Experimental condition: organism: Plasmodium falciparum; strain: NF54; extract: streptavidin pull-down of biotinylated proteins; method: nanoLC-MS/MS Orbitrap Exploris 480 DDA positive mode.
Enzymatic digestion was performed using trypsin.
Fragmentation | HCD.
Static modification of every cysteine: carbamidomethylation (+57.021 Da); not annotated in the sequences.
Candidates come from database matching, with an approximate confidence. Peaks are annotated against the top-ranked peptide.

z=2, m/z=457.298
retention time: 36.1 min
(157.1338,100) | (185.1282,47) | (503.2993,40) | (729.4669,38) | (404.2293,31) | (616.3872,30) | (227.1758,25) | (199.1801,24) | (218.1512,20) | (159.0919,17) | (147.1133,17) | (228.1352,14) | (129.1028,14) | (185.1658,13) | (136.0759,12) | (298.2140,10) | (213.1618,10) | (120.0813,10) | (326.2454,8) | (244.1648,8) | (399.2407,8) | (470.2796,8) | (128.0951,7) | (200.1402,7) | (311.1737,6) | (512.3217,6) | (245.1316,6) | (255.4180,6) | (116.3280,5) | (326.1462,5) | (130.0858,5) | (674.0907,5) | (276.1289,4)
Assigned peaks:
y1 +K: 147.1133
y2 +A: 218.1512
y3 +W: 404.2293
y4 +V: 503.2993
y5 +I: 616.3872
y6 +L: 729.4669
b2 +AL: 185.1282
b3 +L: 298.2140
y1-H2O: 129.1028
y1-NH3: 130.0858
y2-H2O: 200.1402
a2: 157.1338
internal IV-CO: 185.1658
internal LL-CO: 199.1801
internal IV: 213.1618
internal LL: 227.1758
internal LIV: 326.2454
internal IVW: 399.2407
internal IVWA: 470.2796
internal LIVW: 512.3217
Imm-W: 159.0919
Interpretation: ALLIVWAK 99%
Modified residues: none
Formula: C46H76N10O9
Calculated mass: 912.5797 Da
Cleavages seen: 6 of 7
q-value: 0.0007
Residues whose order the peaks leave open: A1-L2